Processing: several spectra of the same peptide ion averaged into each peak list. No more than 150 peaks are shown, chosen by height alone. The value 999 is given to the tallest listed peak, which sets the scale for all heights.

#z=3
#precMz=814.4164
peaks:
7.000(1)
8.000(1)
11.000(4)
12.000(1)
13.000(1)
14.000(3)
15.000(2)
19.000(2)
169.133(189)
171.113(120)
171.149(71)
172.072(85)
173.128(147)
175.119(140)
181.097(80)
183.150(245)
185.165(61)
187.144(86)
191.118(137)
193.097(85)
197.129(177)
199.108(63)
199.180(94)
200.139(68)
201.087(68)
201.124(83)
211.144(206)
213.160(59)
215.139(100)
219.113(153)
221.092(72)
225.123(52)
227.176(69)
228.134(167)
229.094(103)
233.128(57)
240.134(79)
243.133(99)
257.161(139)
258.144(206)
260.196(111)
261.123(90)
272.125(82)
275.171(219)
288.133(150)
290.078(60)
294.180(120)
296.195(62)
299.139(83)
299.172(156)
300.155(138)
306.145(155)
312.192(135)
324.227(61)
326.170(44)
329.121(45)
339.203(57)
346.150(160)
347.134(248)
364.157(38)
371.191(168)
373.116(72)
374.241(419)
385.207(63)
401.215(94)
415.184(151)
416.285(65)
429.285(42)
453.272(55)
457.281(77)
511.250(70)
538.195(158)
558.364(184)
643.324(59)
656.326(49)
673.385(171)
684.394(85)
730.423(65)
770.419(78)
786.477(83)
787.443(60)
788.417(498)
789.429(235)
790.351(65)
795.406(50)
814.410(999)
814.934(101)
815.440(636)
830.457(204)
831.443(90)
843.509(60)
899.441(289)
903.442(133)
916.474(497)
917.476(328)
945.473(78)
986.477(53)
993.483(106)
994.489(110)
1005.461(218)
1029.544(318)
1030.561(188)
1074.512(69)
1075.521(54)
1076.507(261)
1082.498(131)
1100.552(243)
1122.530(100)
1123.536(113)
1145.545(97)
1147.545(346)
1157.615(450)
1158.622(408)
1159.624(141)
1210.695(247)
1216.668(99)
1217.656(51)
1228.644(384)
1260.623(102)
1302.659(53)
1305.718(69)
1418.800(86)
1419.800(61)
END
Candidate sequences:
* GNGYYYAPTLLAGALQDDAIVQK | 99%
PTMs: none
Chemical formula: C111H169N27O35
Explained intensity: 43%
From protein: Gamma-aminobutyraldehyde dehydrogenase (patD, P77674)
Species: Escherichia coli
Stretches of unproven order: Y4-L11, G13-A14, A19-I20, Q22-K23
Explained peaks:
mz,ion
172.072,b2+
229.094,b3+
257.161,y2-H2O+
258.144,y2-NH3+
275.171,y2+
294.180,int(PTL-H2O)
300.155,int(DAI)
312.192,int(PTL)
374.241,y3+
415.184,int(DDAI)
538.195,b5-NH3+
558.364,y5+
673.385,y6+
770.419,y7-H2O+
788.417,y7+
789.429,y7+ isotope
795.406,y22+++
814.410,precursor+++
899.441,y8-NH3+
916.474,y8+
917.476,y8+ isotope
1029.544,y9+
1030.561,y9+ isotope
1082.498,b10-H2O+
1157.615,y11+
1158.622,y11+ isotope
1159.624,y11+ 2nd isotope
1228.644,y12+

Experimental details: The biological material was derived from Escherichia coli. The method of fragmentation was HCD.